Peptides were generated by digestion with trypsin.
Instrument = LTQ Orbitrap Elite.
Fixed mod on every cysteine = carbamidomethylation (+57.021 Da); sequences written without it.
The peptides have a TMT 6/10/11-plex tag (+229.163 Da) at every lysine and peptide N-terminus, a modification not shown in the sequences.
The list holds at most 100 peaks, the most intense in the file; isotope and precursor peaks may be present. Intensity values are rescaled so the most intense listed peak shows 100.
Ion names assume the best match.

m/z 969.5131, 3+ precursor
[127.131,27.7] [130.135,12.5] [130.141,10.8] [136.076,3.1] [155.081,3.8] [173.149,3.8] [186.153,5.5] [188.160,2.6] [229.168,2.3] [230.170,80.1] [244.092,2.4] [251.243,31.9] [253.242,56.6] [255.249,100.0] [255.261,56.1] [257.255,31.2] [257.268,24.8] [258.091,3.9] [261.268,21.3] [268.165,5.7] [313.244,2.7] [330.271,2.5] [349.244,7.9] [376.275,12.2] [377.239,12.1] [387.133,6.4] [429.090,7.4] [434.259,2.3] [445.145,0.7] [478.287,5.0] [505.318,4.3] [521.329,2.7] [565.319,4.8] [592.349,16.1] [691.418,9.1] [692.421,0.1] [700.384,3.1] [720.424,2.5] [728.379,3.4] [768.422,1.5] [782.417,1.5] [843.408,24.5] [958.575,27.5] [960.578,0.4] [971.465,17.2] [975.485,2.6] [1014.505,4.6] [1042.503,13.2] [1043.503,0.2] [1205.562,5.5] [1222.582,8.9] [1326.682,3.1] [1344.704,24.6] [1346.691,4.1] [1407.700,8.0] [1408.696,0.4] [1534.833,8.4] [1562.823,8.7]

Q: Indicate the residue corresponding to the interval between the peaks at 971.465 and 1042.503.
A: Difference 71.038, in line with alanine (A) (residue mass 71.037).

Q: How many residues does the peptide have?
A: 19 residues long.

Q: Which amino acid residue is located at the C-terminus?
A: Lysine, i.e. K.

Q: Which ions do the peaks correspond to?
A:
127.131  tag reporter
130.135  tag reporter
130.141  tag reporter
136.076  imm(Y)
230.170  tag ion
268.165  int PGL
349.244  a1
376.275  y1
377.239  b1
387.133  int PCE
478.287  b2
505.318  y2
565.319  b3
592.349  y3
691.418  y4
692.421  y4 isotope
700.384  a4
720.424  int QAYK
728.379  b4
843.408  b5
958.575  y7
971.465  b6
1014.505  b13-H2O++
1042.503  b7
1043.503  b7 isotope
1205.562  b8
1326.682  y10-H2O
1344.704  y10
1534.833  a9
1562.823  b9

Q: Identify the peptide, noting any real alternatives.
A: FTSYDQAYKPCEPGLVSEK (99%)

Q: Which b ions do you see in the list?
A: b1, b2, b3, b4, b5, b6, b7, b8 and b9.